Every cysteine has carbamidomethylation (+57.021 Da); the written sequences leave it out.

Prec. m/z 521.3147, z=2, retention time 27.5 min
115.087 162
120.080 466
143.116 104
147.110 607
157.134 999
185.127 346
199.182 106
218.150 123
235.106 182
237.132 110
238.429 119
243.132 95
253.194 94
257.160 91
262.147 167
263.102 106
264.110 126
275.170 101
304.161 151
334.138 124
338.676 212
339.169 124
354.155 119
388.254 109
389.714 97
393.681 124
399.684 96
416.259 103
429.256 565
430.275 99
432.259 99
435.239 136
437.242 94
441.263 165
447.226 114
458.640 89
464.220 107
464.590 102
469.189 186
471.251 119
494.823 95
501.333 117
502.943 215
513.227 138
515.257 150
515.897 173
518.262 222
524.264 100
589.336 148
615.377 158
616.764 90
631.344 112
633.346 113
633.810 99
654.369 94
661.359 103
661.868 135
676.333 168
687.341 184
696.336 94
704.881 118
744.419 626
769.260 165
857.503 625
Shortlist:
1) AIIENLIQK (prob. 90%)
Elemental formula: C47H84N12O14 | Theoretical neutral mass: 1040.6230 Da | Cleavages seen: 7 of 8 | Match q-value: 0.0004 | Protein's organism: Homo sapiens | Residues the ladder does not order: A1-I2
Assigned peaks:
y1	147.11
a2	157.13
b2	185.13
y2-H2O	257.16
y2	275.17
y3	388.25
y7++	429.26
y4	501.33
b5-NH3	524.26
y5	615.38
b6	654.37
y6	744.42
y7	857.50

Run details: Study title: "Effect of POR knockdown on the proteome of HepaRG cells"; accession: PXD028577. Organism(s): Homo sapiens. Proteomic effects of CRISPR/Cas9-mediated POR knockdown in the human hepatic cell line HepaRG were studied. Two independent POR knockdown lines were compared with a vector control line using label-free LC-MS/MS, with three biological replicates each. The sample was digested using trypsin. Data acquired on 6550 iFunnel Q-TOF LC/MS.